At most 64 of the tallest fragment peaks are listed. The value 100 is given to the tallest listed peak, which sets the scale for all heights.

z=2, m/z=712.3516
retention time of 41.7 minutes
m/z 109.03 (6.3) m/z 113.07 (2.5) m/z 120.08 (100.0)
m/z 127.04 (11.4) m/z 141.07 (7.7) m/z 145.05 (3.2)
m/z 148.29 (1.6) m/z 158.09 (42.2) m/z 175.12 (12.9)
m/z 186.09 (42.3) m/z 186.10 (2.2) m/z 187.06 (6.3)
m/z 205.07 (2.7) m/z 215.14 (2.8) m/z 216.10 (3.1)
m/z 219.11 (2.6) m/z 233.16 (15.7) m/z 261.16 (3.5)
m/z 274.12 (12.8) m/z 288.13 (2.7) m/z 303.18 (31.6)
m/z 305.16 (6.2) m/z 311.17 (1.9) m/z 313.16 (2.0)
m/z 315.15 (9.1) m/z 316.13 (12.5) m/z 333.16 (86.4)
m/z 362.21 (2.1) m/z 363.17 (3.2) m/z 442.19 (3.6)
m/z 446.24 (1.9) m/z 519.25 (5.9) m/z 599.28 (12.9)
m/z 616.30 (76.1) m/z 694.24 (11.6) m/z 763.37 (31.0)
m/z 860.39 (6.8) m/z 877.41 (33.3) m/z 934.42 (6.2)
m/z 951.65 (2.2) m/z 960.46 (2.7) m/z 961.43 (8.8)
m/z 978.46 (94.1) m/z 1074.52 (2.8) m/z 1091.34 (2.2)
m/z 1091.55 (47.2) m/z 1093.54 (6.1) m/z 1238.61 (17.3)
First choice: NAFITNFPSEQR (secure)
Mass error: -0.4 ppm
Explained intensity: 89%
Cleavages seen: 9 of 11
Residues the ladder does not order: N1-A2, S9-E10
Interpreted peaks:
m/z 109.03 (6.3) [?] m/z 113.07 (2.5) [?] m/z 120.08 (100.0) [imm. F]
m/z 127.04 (11.4) [?] m/z 141.07 (7.7) [?] m/z 145.05 (3.2) [?]
m/z 148.29 (1.6) [?] m/z 158.09 (42.2) [a2] m/z 175.12 (12.9) [y1]
m/z 186.09 (42.3) [b2] m/z 186.10 (2.2) [?] m/z 187.06 (6.3) [?]
m/z 205.07 (2.7) [?] m/z 215.14 (2.8) [internal IT] m/z 216.10 (3.1) [internal TN]
m/z 219.11 (2.6) [internal AF] m/z 233.16 (15.7) [internal FI-CO] m/z 261.16 (3.5) [internal FI]
m/z 274.12 (12.8) [?] m/z 288.13 (2.7) [?] m/z 303.18 (31.6) [y2]
m/z 305.16 (6.2) [a3] m/z 311.17 (1.9) [?] m/z 313.16 (2.0) [?]
m/z 315.15 (9.1) [b3-H2O] m/z 316.13 (12.5) [b3-NH3] m/z 333.16 (86.4) [b3]
m/z 362.21 (2.1) [internal FIT] m/z 363.17 (3.2) [internal TNF] m/z 442.19 (3.6) [internal PSEQ]
m/z 446.24 (1.9) [b4] m/z 519.25 (5.9) [y4] m/z 599.28 (12.9) [y5-NH3]
m/z 616.30 (76.1) [y5] m/z 694.24 (11.6) [?] m/z 763.37 (31.0) [y6]
m/z 860.39 (6.8) [y7-NH3] m/z 877.41 (33.3) [y7] m/z 934.42 (6.2) [?]
m/z 951.65 (2.2) [?] m/z 960.46 (2.7) [y8-H2O] m/z 961.43 (8.8) [y8-NH3]
m/z 978.46 (94.1) [y8] m/z 1074.52 (2.8) [y9-NH3] m/z 1091.34 (2.2) [?]
m/z 1091.55 (47.2) [y9] m/z 1093.54 (6.1) [?] m/z 1238.61 (17.3) [y10]

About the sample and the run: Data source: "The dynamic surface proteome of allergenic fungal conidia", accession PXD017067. The peptides come from proteins digested with trypsin. The peptides were measured on Q Exactive.